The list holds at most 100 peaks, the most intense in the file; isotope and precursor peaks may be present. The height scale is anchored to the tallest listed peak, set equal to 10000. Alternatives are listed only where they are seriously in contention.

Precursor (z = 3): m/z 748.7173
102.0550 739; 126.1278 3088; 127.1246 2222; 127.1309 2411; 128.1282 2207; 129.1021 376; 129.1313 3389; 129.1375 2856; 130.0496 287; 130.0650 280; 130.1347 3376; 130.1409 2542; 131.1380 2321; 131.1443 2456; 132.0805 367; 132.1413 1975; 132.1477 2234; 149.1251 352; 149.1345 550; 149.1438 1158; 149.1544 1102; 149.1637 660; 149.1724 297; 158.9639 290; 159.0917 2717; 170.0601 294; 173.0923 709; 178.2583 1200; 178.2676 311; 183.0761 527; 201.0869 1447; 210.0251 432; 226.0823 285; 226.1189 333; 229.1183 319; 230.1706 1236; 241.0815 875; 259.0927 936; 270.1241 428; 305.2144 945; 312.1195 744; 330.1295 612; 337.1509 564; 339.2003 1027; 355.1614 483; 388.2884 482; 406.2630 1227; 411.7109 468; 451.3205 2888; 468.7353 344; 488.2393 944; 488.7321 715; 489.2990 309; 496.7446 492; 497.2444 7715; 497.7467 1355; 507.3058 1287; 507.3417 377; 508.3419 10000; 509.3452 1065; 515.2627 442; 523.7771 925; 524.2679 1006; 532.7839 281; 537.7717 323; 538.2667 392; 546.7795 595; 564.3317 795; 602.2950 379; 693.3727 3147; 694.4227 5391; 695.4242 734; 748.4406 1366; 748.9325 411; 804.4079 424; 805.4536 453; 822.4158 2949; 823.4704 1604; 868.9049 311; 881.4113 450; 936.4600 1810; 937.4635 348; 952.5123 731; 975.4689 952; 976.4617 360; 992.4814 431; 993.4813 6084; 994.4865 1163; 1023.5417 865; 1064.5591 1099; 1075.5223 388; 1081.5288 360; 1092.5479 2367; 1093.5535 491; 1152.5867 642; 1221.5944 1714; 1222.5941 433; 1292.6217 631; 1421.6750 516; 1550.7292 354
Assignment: (+304.21)-TTGEENGVEAEEWGK(+304.21)
Chance of being right: 0.99
Monoisotopic mass: 2243.1203 Da; Share of listed intensity explained: 75%; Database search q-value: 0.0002; Source protein: Dynamin-1-like protein (Dnm1l, Q8K1M6); Residues: 78-92; Measured neutral mass: 2243.130 Da; Order taken from the database: none
Matched peaks: 451.3205 y1; 508.3419 y2; 694.4227 y3; 823.4704 y4; 952.5123 y5; 1023.5417 y6; 1152.5867 y7; 406.2630 b1; 507.3058 b2; 564.3317 b3; 693.3727 b4; 822.4158 b5; 936.4600 b6; 993.4813 b7; 1092.5479 b8; 1221.5944 b9; 1292.6217 b10; 1421.6750 b11; 1550.7292 b12; 339.2003 y3-17^2+; 805.4536 y4-18; 489.2990 b2-18; 804.4079 b5-18; 975.4689 b7-18; 1075.5223 b8-17; 1064.5591 a8; 173.0923 EA-28 internal; 183.0761 EA-18 internal; 201.0869 EA internal; 229.1183 VE internal; 241.0815 EE-18 internal; 259.0927 EE internal; 312.1195 EAE-18 internal; 330.1295 EAE internal; 102.0550 imm(E); 159.0917 imm(W); 305.2144 cleaved tag; 126.1278 reporter ion; 127.1246 reporter ion; 127.1309 reporter ion; 128.1282 reporter ion; 129.1313 reporter ion; 129.1375 reporter ion; 130.1347 reporter ion; 130.1409 reporter ion; 131.1380 reporter ion; 131.1443 reporter ion; 132.1413 reporter ion; 132.1477 reporter ion; 509.3452 y2 isotope; 695.4242 y3 isotope; 937.4635 b6 isotope; 994.4865 b7 isotope; 1093.5535 b8 isotope; 1222.5941 b9 isotope

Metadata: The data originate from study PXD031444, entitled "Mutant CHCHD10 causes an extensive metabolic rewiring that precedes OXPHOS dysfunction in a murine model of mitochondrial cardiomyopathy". Organism(s): Mus musculus. Conditions of this sample: material: heart. The protease here was trypsin. The fragmentation method was HCD, and the measurements were made on Orbitrap Fusion Lumos.